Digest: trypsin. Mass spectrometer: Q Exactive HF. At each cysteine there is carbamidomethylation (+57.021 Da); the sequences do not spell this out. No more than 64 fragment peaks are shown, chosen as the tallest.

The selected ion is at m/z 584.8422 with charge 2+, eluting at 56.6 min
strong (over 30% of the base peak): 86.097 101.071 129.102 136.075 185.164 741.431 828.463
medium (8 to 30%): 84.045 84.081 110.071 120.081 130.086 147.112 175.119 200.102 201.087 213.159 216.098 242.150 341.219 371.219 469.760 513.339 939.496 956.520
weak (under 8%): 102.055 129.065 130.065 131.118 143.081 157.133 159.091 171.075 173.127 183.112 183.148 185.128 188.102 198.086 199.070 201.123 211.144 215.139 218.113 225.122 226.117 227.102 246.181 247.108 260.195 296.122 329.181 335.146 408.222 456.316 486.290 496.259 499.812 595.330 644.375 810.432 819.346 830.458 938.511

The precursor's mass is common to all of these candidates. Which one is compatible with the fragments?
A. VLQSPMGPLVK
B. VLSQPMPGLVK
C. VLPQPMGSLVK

Choose A, VLQSPMGPLVK.

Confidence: 0.99
Fragment assignments: 84.045: immonium Q-NH3 | 84.081: immonium K-NH3 | 86.097: immonium L/I | 101.071: immonium Q | 129.102: y1-H2O | 130.086: y1-NH3 | 147.112: y1 | 183.148: internal PL-CO | 185.164: a2 | 188.102: internal QS-CO | 198.086: internal QS-H2O | 211.144: internal PL | 213.159: b2 | 216.098: internal QS | 242.150: internal LQ | 246.181: y2 | 329.181: internal LQS | 341.219: b3 | 371.219: y7^2 | 456.316: y4 | 469.760: y9-H2O^2 | 496.259: internal PMGPL | 513.339: y5 | 595.330: internal PMGPLV | 644.375: y6 | 741.431: y7 | 828.463: y8 | 938.511: y9-H2O | 939.496: y9-NH3 | 956.520: y9